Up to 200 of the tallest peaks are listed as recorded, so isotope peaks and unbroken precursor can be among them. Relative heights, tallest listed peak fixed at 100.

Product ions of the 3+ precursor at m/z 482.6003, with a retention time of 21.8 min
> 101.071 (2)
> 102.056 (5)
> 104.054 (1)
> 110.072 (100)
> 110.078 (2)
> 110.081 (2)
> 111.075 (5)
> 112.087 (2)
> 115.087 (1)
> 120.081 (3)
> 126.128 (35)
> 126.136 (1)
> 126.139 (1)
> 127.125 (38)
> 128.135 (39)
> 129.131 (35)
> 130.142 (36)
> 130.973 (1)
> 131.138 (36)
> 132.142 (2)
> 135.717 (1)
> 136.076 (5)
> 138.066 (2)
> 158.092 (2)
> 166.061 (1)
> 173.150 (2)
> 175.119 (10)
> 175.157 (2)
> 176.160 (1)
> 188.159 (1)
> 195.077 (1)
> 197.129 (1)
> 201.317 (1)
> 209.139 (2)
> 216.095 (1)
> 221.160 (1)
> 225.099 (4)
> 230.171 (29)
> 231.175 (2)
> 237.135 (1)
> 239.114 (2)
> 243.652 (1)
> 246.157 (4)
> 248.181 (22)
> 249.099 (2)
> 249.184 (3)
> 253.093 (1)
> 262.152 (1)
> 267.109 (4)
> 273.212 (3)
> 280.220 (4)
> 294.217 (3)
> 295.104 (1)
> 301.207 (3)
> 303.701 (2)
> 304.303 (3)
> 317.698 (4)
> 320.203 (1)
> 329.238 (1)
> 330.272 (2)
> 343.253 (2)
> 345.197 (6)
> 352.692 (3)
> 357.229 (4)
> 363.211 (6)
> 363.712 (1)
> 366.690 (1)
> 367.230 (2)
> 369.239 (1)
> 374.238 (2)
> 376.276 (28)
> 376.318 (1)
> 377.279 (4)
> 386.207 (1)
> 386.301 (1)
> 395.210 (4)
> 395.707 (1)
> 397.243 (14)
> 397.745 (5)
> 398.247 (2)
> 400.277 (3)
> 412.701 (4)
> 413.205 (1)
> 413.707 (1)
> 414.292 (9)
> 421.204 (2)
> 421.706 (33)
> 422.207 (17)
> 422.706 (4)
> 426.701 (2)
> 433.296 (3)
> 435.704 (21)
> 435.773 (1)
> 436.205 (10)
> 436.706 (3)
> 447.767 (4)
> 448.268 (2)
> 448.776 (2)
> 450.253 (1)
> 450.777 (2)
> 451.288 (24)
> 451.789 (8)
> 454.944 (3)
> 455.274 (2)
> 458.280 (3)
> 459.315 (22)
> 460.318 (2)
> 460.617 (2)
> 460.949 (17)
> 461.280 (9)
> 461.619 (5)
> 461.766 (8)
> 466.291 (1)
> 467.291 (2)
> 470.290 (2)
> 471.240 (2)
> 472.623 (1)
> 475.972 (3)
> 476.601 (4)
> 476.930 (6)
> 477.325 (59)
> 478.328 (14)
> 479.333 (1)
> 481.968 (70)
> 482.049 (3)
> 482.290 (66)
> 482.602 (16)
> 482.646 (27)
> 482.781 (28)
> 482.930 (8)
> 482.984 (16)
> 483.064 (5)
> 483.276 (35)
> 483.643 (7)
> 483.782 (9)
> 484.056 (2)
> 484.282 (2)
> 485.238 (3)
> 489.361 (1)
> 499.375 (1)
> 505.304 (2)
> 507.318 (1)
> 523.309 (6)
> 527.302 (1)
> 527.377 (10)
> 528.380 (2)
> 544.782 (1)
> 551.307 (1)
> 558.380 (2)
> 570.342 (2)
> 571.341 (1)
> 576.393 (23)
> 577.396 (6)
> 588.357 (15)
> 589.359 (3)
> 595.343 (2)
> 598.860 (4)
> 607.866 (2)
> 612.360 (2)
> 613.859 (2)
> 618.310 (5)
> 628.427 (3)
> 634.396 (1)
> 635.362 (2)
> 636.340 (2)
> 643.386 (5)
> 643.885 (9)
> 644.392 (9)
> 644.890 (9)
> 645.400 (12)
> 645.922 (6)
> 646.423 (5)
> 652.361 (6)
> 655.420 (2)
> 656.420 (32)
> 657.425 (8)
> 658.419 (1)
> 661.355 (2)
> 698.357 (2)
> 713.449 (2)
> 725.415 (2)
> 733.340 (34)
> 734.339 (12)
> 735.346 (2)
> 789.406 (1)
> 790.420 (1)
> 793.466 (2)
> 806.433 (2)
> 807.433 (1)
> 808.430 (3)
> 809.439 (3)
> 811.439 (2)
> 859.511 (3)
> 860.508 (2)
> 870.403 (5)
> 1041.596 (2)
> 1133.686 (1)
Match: [TMT6plex]-DLC[Carbamidomethyl]DHVTK[TMT6plex] - firm, 99%
Modified residues: a TMT 6/10/11-plex tag on the N-terminus, carbamidomethylation on C3 and a TMT 6/10/11-plex tag on K8 | Mass error: +2.8 ppm | Matched intensity: 44% | Bonds covered: 7 of 7 | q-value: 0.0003 | From protein: Caspase-1 (Casp1, P43527) | Protein's organism: Rattus norvegicus | Precursor neutral mass: 1444.779 Da
Fragment matches:
* 110.072 = immonium H
* 111.075 = immonium H isotope
* 126.128 = reporter ion
* 126.136 = reporter ion
* 127.125 = reporter ion
* 128.135 = reporter ion
* 129.131 = reporter ion
* 130.142 = reporter ion
* 131.138 = reporter ion
* 132.142 = reporter ion isotope
* 209.139 = internal HV-CO
* 225.099 = internal DH-CO
* 230.171 = tag ion
* 231.175 = tag ion isotope
* 237.135 = internal HV
* 253.093 = internal DH
* 345.197 = b1+
* 357.229 = y4++
* 376.276 = y1+
* 377.279 = y1+ isotope
* 426.701 = b5-H2O++
* 435.704 = b5++
* 436.205 = b5++ isotope
* 436.706 = b5++ 2nd isotope
* 458.280 = b2+
* 459.315 = y2-H2O+
* 460.318 = y2-H2O+ isotope
* 476.601 = prec-H2O+++
* 477.325 = y2+
* 478.328 = y2+ isotope
* 479.333 = y2+ 2nd isotope
* 482.602 = prec+++
* 485.238 = b6++
* 558.380 = y3-H2O+
* 576.393 = y3+
* 577.396 = y3+ isotope
* 618.310 = b3+
* 713.449 = y4+
* 733.340 = b4+
* 734.339 = b4+ isotope
* 735.346 = b4+ 2nd isotope
* 870.403 = b5+

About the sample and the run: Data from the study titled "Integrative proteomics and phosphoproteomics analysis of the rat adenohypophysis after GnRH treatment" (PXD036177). Source species: Rattus norvegicus. Conditions of this sample: material: adenohypophysis; multiplexed conditions: negative control and GnRH (gonadorelin) treated. The protease here was trypsin. Which instrument and fragmentation? Q Exactive HF and HCD.